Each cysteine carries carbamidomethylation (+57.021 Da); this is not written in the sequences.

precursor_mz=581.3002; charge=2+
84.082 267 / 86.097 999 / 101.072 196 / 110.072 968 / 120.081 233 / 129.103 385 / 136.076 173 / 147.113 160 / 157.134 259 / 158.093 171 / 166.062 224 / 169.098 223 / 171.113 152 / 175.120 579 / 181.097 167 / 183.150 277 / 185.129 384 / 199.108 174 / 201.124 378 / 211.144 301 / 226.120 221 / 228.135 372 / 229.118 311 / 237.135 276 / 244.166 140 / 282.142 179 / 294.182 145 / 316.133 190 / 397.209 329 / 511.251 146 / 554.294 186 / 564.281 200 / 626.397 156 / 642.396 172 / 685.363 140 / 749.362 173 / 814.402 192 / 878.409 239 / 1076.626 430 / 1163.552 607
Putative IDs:
* ALVEAGM(+15.99)DIAR: 0.90
Formula: C48H84N14O17S
Explained intensity: 27%
Bonds covered: 4 of 10
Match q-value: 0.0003
Protein: Pyruvate kinase (pyk2, A0ABY3Z8J8)
Species: Streptomyces rimosus
Measured neutral mass: 1160.586 Da
Residues whose order the peaks leave open: A1-L2, A5-A10
Fragment ions: 86.10 [L/I immonium] | 175.12 [y1] | 185.13 [b2] | 157.13 [a2] | 878.41 [y8] | 814.40 [y8-CH4SO] | 749.36 [y7] | 158.09 [y1-NH3] | 685.36 [y7-CH4SO]

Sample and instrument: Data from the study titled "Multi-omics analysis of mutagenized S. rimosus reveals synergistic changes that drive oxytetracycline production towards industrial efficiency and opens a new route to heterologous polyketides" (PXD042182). Sample origin: Streptomyces rimosus subsp. rimosus. Sample conditions: material: cells. The protease here was trypsin. Spectrometer: Q Exactive HF. Peaks come from MaxQuant's processed lists, in which most multiply charged fragments are given as 1+.